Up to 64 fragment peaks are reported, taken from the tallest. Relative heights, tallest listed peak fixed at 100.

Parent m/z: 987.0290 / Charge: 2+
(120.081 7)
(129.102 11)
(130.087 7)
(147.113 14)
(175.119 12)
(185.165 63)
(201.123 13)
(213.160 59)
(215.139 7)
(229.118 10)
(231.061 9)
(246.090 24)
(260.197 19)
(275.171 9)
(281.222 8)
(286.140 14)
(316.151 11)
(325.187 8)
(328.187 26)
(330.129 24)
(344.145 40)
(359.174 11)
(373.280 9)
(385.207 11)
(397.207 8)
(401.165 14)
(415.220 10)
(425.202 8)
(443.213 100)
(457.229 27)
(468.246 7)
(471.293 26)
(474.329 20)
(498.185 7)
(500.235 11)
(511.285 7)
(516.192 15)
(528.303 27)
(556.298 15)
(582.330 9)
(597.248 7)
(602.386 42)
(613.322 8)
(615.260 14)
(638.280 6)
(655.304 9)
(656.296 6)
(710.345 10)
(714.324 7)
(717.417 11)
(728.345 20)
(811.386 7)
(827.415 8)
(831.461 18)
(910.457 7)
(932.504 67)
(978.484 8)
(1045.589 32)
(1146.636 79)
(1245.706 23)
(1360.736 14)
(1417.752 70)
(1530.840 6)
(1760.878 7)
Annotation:
129.10 y1-18
130.09 y1-17
147.11 y1
185.17 a2
201.12 int VT
213.16 b2
215.14 int TI
229.12 int DI
231.06 int DD
260.20 y2
286.14 int DIG
316.15 int DVT
328.19 b3
330.13 int VDD
344.15 int DDI
373.28 y3
385.21 int IGDV
401.17 int DDIG
415.22 a4
425.20 b4-18
443.21 b4
474.33 y4
528.30 a5
556.30 b5
602.39 y6
613.32 b6
717.42 y7
728.35 b7
827.42 b8
831.46 y8
910.46 b9-18
932.50 y9
1045.59 y10
1146.64 y11
1245.71 y12
1360.74 y13
1417.75 y14
1530.84 y15
1760.88 y17
Proposed peptide: LVDDIGDVTITNDGATILK (0.99)
PTMs: none; Precursor mass error: +3.5 ppm; From protein: T-complex protein 1 subunit alpha (TCP1, P17987); Residues: 45-63; Termini: one end was not made by the enzyme

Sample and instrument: The material is from Homo sapiens. Bacteria cross-linked to magnetic beads infected HBMECs (4 h); cells lysed by needle, bacteria-containing vesicles isolated magnetically, boiled in SDS buffer, SDS-PAGE; LC-MS/MS on Q Exactive HF, Proteome Discoverer. Sample conditions: strain: HBMEC (human brain microvascular endothelial cells). Protease for the digest: trypsin. The instrument in this experiment was Q Exactive HF; ions were fragmented by HCD.